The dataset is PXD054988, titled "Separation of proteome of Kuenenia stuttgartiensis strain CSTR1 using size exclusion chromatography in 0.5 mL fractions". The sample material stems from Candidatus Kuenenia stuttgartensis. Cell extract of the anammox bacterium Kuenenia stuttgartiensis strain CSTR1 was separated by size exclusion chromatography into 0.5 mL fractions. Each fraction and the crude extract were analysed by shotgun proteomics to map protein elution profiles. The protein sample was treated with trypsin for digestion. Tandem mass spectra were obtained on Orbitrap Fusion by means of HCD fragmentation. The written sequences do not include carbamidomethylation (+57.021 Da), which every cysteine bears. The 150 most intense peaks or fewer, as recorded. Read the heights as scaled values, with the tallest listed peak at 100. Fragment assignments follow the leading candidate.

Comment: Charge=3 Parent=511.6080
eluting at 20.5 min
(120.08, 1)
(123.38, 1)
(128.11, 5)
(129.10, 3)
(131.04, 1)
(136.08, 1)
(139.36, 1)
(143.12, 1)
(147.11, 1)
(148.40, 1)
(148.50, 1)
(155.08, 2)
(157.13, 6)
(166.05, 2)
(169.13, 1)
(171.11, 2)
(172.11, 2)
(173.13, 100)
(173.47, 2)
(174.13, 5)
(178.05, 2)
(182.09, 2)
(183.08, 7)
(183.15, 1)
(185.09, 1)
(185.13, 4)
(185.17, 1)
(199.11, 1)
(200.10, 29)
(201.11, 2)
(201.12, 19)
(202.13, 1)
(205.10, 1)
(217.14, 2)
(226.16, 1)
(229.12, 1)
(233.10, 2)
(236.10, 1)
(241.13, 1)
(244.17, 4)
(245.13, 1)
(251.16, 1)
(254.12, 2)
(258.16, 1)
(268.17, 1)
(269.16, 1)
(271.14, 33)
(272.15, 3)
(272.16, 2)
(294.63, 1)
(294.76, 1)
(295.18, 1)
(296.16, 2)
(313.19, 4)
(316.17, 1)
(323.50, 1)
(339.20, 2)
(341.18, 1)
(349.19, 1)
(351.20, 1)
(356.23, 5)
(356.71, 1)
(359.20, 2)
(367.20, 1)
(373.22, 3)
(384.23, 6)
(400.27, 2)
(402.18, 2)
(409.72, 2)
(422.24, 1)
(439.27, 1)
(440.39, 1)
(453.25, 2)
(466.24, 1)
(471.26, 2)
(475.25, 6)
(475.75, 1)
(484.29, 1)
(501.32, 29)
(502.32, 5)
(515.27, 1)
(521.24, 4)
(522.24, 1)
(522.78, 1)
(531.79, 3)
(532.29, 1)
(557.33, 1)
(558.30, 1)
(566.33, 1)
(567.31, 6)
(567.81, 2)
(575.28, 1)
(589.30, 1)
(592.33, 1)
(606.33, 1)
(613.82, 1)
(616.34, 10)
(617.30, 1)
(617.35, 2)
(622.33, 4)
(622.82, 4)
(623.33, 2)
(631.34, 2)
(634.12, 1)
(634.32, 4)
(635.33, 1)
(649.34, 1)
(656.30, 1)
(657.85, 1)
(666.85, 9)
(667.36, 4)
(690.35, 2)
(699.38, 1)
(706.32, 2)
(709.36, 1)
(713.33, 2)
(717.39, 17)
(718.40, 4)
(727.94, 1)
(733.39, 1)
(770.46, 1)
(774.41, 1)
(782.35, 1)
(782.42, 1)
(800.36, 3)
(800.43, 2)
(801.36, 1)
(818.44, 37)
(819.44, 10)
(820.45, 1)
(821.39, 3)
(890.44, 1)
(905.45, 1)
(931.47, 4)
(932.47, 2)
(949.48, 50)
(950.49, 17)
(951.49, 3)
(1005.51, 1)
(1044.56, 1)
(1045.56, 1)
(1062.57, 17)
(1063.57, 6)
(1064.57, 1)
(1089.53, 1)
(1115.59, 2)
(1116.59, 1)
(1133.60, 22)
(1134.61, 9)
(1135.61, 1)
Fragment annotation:
  147.11 y1+ +K
  244.17 y2+ +P
  400.27 y3+ +R
  501.32 y4+ +T
  251.16 y4++
  616.34 y5+ +D
  717.39 y6+ +T
  359.20 y6++
  818.44 y7+ +T
  409.72 y7++
  949.48 y8+ +M
  475.25 y8++
  1062.57 y9+ +I
  531.79 y9++
  1133.60 y10+ +A
  567.31 y10++
  631.34 y11++ +Q
  666.85 y12++ +A
  201.12 b2+ +SI
  272.16 b3+ +A
  471.26 b5+ +QA
  129.10 y1-H2O+
  226.16 y2-H2O+
  484.29 y4-NH3+
  699.38 y6-H2O+
  800.43 y7-H2O+
  931.47 y8-H2O+
  466.24 y8-H2O++
  1044.56 y9-H2O+
  522.78 y9-H2O++
  1115.59 y10-H2O+
  558.30 y10-H2O++
  622.33 y11-H2O++
  622.82 y11-NH3++
  657.85 y12-H2O++
  453.25 b5-H2O+
  566.33 b6-H2O+
  173.13 a2+
  157.13 internal IA-CO
  172.11 internal AQ-CO
  185.13 internal IA
  200.10 internal AQ
  205.10 internal MT-CO
  217.14 internal IM-CO
  233.10 internal MT
  245.13 internal IM
  258.16 internal TR
  271.14 internal AQA
  313.19 internal IAQ
  316.17 internal AIM
  384.23 internal IAQA
  174.13 a2+ iso1
  201.11 internal AQ iso1
  202.13 b2+ iso1
  272.15 internal AQA iso1
  475.75 y8++ iso1
  502.32 y4+ iso1
  532.29 y9++ iso1
  567.81 y10++ iso1
  617.35 y5+ iso1
  623.33 y11-NH3++ iso1
  667.36 y12++ iso1
  718.40 y6+ iso1
  819.44 y7+ iso1
  820.45 y7+ iso2
  932.47 y8-H2O+ iso1
  950.49 y8+ iso1
  951.49 y8+ iso2
  1045.56 y9-H2O+ iso1
  1063.57 y9+ iso1
  1064.57 y9+ iso2
  1116.59 y10-H2O+ iso1
  1134.61 y10+ iso1
  1135.61 y10+ iso2
ID: SIAQAIMTTDTRPK
Confidence: 99%
Next best: none in contention
Elemental formula: C64H113N19O22S
Bonds covered: 12 of 13
Protein: Arginine biosynthesis bifunctional protein ArgJ (argJ, Q1PZS8)
Species: Kuenenia stuttgartiensis
Stretches of unproven order: S1-I2